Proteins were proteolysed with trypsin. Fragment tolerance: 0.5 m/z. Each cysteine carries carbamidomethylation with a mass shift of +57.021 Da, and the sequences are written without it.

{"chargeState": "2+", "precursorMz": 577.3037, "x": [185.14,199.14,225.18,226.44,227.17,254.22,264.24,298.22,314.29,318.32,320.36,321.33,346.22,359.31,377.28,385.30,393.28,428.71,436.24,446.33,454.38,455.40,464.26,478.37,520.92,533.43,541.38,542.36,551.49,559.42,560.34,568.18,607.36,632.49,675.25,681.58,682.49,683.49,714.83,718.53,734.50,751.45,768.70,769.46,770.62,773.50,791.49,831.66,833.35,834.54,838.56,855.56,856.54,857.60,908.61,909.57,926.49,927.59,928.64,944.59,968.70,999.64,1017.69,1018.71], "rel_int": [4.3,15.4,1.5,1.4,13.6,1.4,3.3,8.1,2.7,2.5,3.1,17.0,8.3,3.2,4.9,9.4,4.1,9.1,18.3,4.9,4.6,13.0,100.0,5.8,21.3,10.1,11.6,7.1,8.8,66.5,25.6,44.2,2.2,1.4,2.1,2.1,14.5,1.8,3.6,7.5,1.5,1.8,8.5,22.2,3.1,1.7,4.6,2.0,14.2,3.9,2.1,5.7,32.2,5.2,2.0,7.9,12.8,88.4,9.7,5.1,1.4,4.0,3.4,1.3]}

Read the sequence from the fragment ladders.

Since the precursor at m/z 577.3037 has charge 2+, its neutral mass is 1152.593 Da.

Reading from the C-terminal end, the y series starts at water plus a proton (19.018):
y? 321.33: +302.31 = an unassigned stretch
y? 436.24: +114.91 = D
y? 551.49: +115.25 = D
y? 682.49: +131.00 = M
y? 769.46: +86.97 = S
y? 856.54: +87.08 = S
y? 927.59: +71.05 = A
Step from the last y ion to MH+: 226.01 = tentatively E + P, or L/I + L/I, order unknown

b ions: N-terminus first, starting mass one proton (1.007):
b2 227.17: +226.16 = tentatively E + P, or L/I + L/I, order unknown
b3 298.22: +71.05 = A
b4 385.30: +87.08 = S
b? 718.53: +333.23 = tentatively F + W, or M(+15.99) + W, order unknown
b? 833.35: +114.82 = D
b? 999.64: +166.29 = an unassigned stretch
Mass difference, last b ion to MH+ minus H2O: 135.95 = an unassigned stretch

What the steps support is (226.16 Da)ASSMDD(166.29 Da)(135.95 Da); they leave the rest open.

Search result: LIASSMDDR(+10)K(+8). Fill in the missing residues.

LI accounts for the 226.16 gap (calc. 226.168).
R(+10) accounts for the 166.29 gap (calc. 166.109).
K(+8) accounts for the 135.95 gap (calc. 136.109).
The peptide's calculated mass is 1152.593 Da.

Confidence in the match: confident, 99%
Ions assigned:
m/z 199.14: a2
m/z 227.17: b2
m/z 298.22: b3
m/z 321.33: y2
m/z 385.30: b4
m/z 428.71: y7 2+
m/z 436.24: y3
m/z 454.38: b5-H2O
m/z 455.40: y8-H2O 2+ or b5-NH3
m/z 464.26: y8 2+
m/z 520.92: y9 2+
m/z 533.43: y4-H2O
m/z 551.49: y4
m/z 568.18: precursor-H2O 2+
m/z 682.49: y5
m/z 683.49: y5 iso1
m/z 718.53: b7
m/z 769.46: y6
m/z 770.62: y6 iso1
m/z 833.35: b8
m/z 834.54: b8 iso1
m/z 838.56: y7-H2O
m/z 856.54: y7
m/z 857.60: y7 iso1
m/z 909.57: y8-H2O
m/z 927.59: y8
m/z 928.64: y8 iso1
m/z 999.64: b9